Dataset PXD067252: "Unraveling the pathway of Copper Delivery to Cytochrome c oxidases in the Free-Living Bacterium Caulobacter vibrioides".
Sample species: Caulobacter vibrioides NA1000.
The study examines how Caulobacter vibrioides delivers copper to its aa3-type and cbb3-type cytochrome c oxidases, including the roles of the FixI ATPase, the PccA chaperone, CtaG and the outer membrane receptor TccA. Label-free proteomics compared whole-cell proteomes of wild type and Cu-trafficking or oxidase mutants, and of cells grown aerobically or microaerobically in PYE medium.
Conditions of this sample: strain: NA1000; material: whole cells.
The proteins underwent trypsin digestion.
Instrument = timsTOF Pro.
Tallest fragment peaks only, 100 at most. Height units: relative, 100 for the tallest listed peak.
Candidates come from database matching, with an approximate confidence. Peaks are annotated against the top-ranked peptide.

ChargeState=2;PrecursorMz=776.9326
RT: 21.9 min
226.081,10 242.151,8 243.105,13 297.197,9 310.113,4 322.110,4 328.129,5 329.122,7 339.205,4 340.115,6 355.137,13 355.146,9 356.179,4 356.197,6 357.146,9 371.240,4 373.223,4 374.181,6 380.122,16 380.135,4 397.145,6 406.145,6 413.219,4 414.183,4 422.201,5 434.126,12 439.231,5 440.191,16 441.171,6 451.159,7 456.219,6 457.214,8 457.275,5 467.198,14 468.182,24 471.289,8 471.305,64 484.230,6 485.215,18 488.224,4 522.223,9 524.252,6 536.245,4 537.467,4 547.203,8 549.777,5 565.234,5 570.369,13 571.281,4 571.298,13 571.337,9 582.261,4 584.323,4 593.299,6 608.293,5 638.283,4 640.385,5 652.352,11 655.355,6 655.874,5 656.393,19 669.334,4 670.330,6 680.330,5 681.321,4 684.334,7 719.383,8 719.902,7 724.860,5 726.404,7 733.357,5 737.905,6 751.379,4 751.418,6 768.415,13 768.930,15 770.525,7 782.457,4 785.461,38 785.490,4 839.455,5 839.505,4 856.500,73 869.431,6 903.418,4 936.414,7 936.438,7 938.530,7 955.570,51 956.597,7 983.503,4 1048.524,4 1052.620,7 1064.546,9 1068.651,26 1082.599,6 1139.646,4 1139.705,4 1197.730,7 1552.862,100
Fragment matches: {"471.305": "y4+", "570.369": "y5+", "785.461": "y7+", "856.500": "y8+", "955.570": "y9+", "1068.651": "y10+", "1139.705": "y11+", "655.874": "y13++", "719.902": "y14++", "243.105": "b2+", "357.146": "b3+", "485.215": "b5+", "983.503": "b10+", "640.385": "y6-NH3+", "938.530": "y9-NH3+", "226.081": "b2-NH3+", "397.145": "b4-NH3+", "467.198": "b5-H2O+", "468.182": "b5-NH3+", "680.330": "b7-NH3+", "751.379": "b8-NH3+", "1064.546": "b11-H2O+", "457.214": "a5+", "768.415": "precursor-NH3++", "1552.862": "precursor+", "242.151": "internal GAI"}
Peptide: NQNGAIVAQSVPKAR
Probability correct: 99%
Modifications: none
Calculated monoisotopic mass: 1551.8481 Da
Mass error: +1.6 ppm
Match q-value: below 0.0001
Source protein: TonB-dependent receptor (CCNA_00210, A0A0H3C4Q2)
Measured neutral mass: 1551.851 Da
Order not fixed by the main ion series: Q9-S10, P12-R15